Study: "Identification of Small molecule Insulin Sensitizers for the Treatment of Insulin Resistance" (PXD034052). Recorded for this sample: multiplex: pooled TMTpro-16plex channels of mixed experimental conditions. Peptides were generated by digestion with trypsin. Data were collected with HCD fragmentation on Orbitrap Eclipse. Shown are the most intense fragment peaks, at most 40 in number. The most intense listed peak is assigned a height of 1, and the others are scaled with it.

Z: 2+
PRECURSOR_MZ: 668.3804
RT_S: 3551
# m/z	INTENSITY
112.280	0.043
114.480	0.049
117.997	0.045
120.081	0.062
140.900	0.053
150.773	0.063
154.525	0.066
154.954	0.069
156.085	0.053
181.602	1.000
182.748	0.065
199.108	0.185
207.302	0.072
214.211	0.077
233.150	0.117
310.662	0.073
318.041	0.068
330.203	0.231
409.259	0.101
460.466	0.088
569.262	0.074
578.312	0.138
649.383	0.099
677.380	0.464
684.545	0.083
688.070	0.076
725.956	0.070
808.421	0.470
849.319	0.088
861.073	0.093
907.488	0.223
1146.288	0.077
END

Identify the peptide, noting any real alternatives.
{"(tmtpro)-GESVMVVPTL": "very strong"}

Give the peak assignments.
233.150 (y(2)); 330.203 (y(3)); 578.312 (b(3)); 649.383 (a(4)); 677.380 (b(4)); 808.421 (b(5)); 907.488 (b(6))

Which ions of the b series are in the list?
b3, b4, b5 and b6.

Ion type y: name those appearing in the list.
y2 and y3.

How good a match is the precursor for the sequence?
Error +1.7 ppm vs. calculated m/z 668.3793.